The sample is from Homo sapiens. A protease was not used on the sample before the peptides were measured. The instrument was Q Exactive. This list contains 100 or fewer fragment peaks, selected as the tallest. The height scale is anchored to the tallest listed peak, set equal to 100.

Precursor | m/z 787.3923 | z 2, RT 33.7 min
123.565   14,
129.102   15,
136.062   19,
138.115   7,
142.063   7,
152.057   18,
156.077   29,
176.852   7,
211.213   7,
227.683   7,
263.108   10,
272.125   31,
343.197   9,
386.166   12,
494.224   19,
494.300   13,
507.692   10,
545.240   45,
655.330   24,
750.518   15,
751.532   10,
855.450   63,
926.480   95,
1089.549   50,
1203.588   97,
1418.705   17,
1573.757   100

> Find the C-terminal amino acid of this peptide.
Histidine, written H.

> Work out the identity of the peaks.
y(10) (1203.588); y(8) (926.480); y(7) (855.450); y(9) (1089.549); b(3) (272.125); y(1) (156.077); y(5) (655.330); b(13) (1418.705); DGVN internal (386.166)

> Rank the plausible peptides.
VDGVNYASITRNQH
Assignment confidence: confident, 99%

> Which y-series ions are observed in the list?
y1, y5, y7, y8, y9 and y10.

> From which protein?
Cathepsin Z (CTSZ, Q9UBR2), residues 71 to 84.

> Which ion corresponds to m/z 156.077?
m/z 156.077 corresponds to y(1), i.e. the last residue (H), charge 1+.

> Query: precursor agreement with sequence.
By calculation the m/z is 787.3895, which means an error of +3.5 ppm.